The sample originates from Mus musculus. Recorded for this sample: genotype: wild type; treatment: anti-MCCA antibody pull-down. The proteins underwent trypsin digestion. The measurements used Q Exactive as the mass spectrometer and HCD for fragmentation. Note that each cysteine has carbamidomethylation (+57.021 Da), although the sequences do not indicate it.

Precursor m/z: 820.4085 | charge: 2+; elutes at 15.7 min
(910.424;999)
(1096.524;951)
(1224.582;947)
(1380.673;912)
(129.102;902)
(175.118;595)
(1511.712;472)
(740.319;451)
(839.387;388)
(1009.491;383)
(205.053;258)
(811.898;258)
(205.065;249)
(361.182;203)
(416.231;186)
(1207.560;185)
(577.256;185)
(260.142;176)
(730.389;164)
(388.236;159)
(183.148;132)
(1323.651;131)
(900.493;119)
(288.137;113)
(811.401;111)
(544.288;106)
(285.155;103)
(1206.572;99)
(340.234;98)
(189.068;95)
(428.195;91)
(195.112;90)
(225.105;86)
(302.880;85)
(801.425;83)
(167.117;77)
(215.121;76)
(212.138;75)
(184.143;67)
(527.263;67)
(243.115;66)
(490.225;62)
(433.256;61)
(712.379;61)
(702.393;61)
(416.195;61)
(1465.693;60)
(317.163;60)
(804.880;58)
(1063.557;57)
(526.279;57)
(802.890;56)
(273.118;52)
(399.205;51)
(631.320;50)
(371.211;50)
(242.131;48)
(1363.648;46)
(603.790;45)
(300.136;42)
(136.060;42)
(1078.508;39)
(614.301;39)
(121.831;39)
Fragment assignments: 175.118 y1, 361.182 y3, 490.225 y4, 577.256 y5, 740.319 y6, 839.387 y7, 910.424 y8, 1009.491 y9, 1096.524 y10, 1224.582 y11, 1323.651 y12, 1380.673 y13, 1511.712 y14, 260.142 b2, 317.163 b3, 416.231 b4, 544.288 b5, 631.320 b6, 730.389 b7, 801.425 b8, 900.493 b9, 1063.557 b10, 1465.693 b14, 273.118 y2-NH3, 1078.508 y10-H2O, 1206.572 y11-H2O, 1207.560 y11-NH3, 603.790 y11-H2O 2+, 1363.648 y13-NH3, 242.131 b2-H2O, 243.115 b2-NH3, 300.136 b3-NH3, 399.205 b4-NH3, 526.279 b5-H2O, 527.263 b5-NH3, 614.301 b6-NH3, 712.379 b7-H2O, 388.236 a4, 702.393 a7, 811.401 prec-H2O 2+, 811.898 prec-NH3 2+, 189.068 internal-MG, 285.155 internal-GVQ, 288.137 internal-MGV, 416.195 internal-MGVQ
Ranking:
1) KMGVQSVAVYSEADR (high, 99%)
Mods: none; Precursor mass error: -0.7 ppm; Explained intensity: 79%; Bond coverage: 13 of 14; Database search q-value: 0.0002; From protein: Methylcrotonoyl-CoA carboxylase subunit alpha, mitochondrial (Mccc1, Q99MR8); Organism: Mus musculus; Precursor neutral mass: 1638.802 Da; Order not shown by the fragments: A13-D14